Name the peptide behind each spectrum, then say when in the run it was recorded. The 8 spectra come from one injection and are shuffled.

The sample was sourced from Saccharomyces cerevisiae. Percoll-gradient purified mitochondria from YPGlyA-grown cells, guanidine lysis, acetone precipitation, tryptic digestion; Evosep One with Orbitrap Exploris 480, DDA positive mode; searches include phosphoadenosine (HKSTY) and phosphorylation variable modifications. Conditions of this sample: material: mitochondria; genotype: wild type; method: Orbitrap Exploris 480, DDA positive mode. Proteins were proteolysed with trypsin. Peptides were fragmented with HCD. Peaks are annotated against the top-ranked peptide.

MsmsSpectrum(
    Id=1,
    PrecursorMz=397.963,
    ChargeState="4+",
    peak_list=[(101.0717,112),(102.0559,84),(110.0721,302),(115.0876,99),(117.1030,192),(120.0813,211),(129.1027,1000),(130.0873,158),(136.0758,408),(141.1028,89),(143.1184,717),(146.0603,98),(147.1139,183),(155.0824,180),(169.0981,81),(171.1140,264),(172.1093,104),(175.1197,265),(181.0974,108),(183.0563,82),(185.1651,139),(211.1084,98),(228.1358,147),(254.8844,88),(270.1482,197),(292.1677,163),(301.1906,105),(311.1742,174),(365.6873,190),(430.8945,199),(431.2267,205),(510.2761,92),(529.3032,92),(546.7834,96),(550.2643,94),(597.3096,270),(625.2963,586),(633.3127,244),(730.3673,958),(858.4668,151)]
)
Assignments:
- y6, 730.3673
- Y immonium, 136.0758
- H immonium, 110.0721
- y10 2+, 597.3096
- y1, 175.1197
- y5, 633.3127
- y11 3+ isotope, 431.2267
- y11 3+, 430.8945
- int. APT, 270.1482
- y6 2+, 365.6873
- y7, 858.4668
- b2, 228.1358
- Q immonium, 101.0717
- b2-NH3, 211.1084
- y9 2+, 546.7834
Potential peptides:
  VQAPTAYKPSYAHR | high
Eluted at 13.3 min

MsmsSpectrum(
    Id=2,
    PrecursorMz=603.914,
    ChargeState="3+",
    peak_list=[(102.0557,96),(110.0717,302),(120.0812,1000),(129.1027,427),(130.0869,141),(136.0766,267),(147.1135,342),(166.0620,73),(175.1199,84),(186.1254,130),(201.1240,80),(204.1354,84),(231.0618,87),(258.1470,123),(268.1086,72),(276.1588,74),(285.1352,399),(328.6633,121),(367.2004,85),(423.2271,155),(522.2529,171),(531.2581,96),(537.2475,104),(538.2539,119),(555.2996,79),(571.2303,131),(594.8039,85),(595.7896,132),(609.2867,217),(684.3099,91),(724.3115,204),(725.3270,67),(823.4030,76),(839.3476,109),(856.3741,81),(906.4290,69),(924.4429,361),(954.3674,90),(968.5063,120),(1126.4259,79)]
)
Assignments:
- F immonium, 120.0812
- y1-H2O, 129.1027
- y1, 147.1135
- H immonium, 110.0717
- y5, 609.2867
- y6, 724.3115
- y3, 423.2271
- y1-NH3, 130.0869
- b5, 571.2303
- y2-H2O, 258.1470
- y4, 538.2539
- y7, 839.3476
- E immonium, 102.0557
- b6, 684.3099
- y8, 954.3674
- int. DD, 231.0618
- b8, 856.3741
- y10, 1126.4259
- y2, 276.1588
Potential peptides:
  FGDHNLGDDDDADFEK | high
Eluted at 28.8 min

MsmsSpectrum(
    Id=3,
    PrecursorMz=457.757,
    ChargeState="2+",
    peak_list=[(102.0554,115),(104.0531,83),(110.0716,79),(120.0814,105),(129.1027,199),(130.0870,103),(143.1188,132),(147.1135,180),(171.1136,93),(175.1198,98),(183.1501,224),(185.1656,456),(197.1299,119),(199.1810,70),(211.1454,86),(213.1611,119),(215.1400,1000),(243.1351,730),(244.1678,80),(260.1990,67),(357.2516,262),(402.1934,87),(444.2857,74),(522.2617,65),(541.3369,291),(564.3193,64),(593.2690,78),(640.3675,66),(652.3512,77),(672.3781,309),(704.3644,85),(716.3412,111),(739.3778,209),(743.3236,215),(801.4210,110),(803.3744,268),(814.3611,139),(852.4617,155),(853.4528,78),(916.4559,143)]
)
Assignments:
- a2, 215.1400
- b2, 243.1351
- y6, 672.3781
- y5, 541.3369
- y3, 357.2516
- int. PL-CO, 183.1501
- y1-H2O, 129.1027
- y1, 147.1135
- E immonium, 102.0554
- y7, 801.4210
- y1-NH3, 130.0870
- int. PL, 211.1454
- M immonium, 104.0531
- y4, 444.2857
- y2, 260.1990
Potential peptides:
  LEMPSPLK | high
Probable second peptide in the scan: VLEILSGHDM(ox)IK, 3+, precursor 457.59. Ions: b2 213.1611, y4 522.2617, y6 716.3412, y7 803.3744, y8 916.4559
Eluted at 40.7 min

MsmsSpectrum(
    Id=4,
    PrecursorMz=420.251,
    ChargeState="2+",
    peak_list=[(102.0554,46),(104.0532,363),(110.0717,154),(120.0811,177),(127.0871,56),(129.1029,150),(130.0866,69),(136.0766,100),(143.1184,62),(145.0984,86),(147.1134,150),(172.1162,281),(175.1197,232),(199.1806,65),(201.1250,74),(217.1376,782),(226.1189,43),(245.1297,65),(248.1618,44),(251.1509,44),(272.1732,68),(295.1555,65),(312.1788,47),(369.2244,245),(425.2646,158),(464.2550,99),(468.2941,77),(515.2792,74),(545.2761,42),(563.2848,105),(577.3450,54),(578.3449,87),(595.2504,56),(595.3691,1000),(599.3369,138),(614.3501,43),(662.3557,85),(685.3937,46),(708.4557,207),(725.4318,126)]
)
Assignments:
- y5, 595.3691
- a2, 217.1376
- M immonium, 104.0532
- y1, 175.1197
- y6, 708.4557
- y3, 425.2646
- H immonium, 110.0717
- y5-NH3, 578.3449
- b2, 245.1297
- y2-NH3, 295.1555
- y2, 312.1788
- int. LH, 251.1509
Potential peptides:
  MIGILHR | high
Probable second peptide in the scan: KPSSYVMVPRP, 3+, precursor 420.90. Ions: y2 272.1732, y3 369.2244, y4 468.2941, b5 563.2848, y5 599.3369, b6 662.3557
Eluted at 27.7 min

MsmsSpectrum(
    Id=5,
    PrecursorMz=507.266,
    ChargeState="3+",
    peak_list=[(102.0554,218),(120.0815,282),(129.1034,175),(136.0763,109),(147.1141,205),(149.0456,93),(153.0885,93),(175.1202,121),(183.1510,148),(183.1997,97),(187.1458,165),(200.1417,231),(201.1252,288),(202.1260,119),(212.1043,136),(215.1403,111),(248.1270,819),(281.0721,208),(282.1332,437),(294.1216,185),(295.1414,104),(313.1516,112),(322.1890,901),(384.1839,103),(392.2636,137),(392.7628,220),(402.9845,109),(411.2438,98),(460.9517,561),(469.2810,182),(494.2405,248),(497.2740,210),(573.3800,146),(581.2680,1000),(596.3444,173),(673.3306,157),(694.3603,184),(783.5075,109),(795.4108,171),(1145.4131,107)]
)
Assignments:
- y5, 581.2680
- y2, 322.1890
- y5-H2O 2+, 282.1332
- int. LS, 201.1252
- F immonium, 120.0815
- y4, 494.2405
- E immonium, 102.0554
- b5, 497.2740
- y6, 694.3603
- a5, 469.2810
- b6, 596.3444
- y7, 795.4108
- int. TL-CO, 187.1458
- int. PN, 212.1043
- y1, 175.1202
- int. PNT, 313.1516
- int. TL, 215.1403
- int. PNT-H2O, 295.1414
- b4, 384.1839
Potential peptides:
  APNTLVETLSGDFR | high
Eluted at 69.7 min

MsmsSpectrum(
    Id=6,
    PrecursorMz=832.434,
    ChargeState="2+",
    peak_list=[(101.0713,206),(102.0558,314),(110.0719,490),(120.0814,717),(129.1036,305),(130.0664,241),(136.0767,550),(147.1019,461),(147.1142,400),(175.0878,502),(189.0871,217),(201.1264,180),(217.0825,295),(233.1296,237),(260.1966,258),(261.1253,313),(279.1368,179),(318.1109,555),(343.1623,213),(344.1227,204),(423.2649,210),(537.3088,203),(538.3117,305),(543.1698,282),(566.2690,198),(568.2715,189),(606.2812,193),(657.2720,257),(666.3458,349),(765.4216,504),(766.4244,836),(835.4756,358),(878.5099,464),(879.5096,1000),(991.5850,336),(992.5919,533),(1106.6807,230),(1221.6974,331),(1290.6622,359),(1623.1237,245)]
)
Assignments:
- y13-NH3 2+, 766.4244
- Y immonium, 136.0767
- y6, 765.4216
- y7, 878.5099
- y1, 147.1142
- y5, 666.3458
- y8, 991.5850
- E immonium, 102.0558
- y1-H2O, 129.1036
- b2, 217.0825
- b5-NH3, 543.1698
- y2, 260.1966
- a2, 189.0871
- int. NDL, 343.1623
- y3, 423.2649
- int. NND, 344.1227
- y4, 537.3088
Potential peptides:
  DTNNDLLIVENYLK | high
Eluted at 84.9 min

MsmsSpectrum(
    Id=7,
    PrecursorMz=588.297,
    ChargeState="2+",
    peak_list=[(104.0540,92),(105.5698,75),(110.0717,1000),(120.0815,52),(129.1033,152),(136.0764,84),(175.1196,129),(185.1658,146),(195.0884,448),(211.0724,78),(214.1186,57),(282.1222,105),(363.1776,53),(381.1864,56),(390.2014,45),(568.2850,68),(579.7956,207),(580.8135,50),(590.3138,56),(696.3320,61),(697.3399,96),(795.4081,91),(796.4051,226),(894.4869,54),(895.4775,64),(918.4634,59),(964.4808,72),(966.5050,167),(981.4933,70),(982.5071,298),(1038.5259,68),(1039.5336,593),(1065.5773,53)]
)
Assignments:
- H immonium, 110.0717
- b2, 195.0884
- y1, 175.1196
- b3, 282.1222
- y7, 795.4081
- y9-NH3, 964.4808
- y9, 981.4933
- y10, 1038.5259
- y6, 696.3320
- b4, 381.1864
- b4-H2O, 363.1776
- F immonium, 120.0815
Potential peptides:
  HGSVVETGSFR | high
Eluted at 14.4 min

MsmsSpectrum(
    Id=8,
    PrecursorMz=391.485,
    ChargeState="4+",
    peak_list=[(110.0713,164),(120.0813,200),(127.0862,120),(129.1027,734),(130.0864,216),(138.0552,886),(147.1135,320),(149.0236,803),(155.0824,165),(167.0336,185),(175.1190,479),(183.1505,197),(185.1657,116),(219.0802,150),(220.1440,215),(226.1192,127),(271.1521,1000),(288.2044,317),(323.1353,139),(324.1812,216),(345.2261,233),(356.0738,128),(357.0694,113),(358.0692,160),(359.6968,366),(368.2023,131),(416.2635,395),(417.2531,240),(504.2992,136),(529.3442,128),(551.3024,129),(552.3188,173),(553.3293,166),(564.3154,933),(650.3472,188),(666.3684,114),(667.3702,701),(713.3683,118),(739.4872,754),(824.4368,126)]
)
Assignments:
- b2, 271.1521
- y7, 739.4872
- y1, 175.1190
- y4, 416.2635
- y2, 288.2044
- y3, 345.2261
- b3, 368.2023
- y5, 529.3442
- b7, 824.4368
Potential peptides:
  RNPVDNKPLIAGLR | high
Eluted at 27.0 min